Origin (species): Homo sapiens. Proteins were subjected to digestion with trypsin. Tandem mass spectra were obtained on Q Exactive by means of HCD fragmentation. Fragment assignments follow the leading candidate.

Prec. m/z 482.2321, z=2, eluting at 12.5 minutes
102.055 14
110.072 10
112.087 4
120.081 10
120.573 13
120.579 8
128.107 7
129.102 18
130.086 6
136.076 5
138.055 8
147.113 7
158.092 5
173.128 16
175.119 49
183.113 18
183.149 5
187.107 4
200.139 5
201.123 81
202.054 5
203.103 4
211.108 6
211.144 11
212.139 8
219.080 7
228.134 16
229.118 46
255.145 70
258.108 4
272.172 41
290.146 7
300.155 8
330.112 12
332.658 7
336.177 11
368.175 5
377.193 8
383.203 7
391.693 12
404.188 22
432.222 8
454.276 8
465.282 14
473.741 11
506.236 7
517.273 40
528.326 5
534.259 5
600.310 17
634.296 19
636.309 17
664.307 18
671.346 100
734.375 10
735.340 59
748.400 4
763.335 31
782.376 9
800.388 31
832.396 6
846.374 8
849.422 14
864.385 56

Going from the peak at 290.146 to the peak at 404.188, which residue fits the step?
Observed 114.042, residue mass 114.043, matched to asparagine (N).

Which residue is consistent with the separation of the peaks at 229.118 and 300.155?
Gap of 71.037 observed, consistent with residue mass 71.037 for alanine (A).

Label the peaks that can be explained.
102.055 [imm(E)]; 112.087 [imm(R-NH3)]; 158.092 [y1-NH3]; 175.119 [y1]; 201.123 [a2]; 211.108 [b2-H2O]; 229.118 [b2]; 290.146 [y2]; 300.155 [b3]; 332.658 [y5(2+)]; 336.177 [y6-CH4SO(2+)]; 368.175 [y6(2+)]; 404.188 [y3]; 517.273 [y4]; 600.310 [y5-CH4SO]; 664.307 [y5]; 671.346 [y6-CH4SO]; 735.340 [y6]; 800.388 [y7-CH4SO]; 846.374 [y7-H2O]; 864.385 [y7]

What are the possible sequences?
VEAM(+15.99)LNDR
ID confidence: 99%
Runners-up: n/a

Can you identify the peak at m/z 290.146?
The m/z 290.146 peak is y2, meaning the last 2 residues (DR), charge 1+.

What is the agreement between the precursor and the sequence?
+0.5 ppm, based on a calculated m/z of 482.2318.

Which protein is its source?
Amyloid beta precursor like protein 2 (APLP2, Q06481), residues 460 to 467 (other genes whose proteins hold it: 1).

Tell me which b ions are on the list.
b2 and b3.